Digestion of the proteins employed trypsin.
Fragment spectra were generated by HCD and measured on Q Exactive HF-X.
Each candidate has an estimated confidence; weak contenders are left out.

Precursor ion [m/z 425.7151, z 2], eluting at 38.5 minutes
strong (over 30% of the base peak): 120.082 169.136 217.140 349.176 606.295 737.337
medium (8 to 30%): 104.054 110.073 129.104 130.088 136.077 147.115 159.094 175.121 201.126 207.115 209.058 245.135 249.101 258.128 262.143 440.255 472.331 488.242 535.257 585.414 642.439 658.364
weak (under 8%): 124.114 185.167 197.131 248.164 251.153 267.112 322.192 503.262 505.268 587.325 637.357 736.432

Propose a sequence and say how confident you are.
- IMAWSDK, 0.99

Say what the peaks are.
mz,ion
147.115,y1
262.143,y2
349.176,y3
535.257,y4
606.295,y5
737.337,y6
245.135,b2
129.104,y1-H2O
130.088,y1-NH3
217.140,a2
258.128,internal AW
104.054,imm M
159.094,imm W
Likely interfering peptide: KPDVFAIQETK, charge 3, m/z 425.91; its peaks: y2 248.164, b4 440.255, y4 505.268, b5 587.325, b6 658.364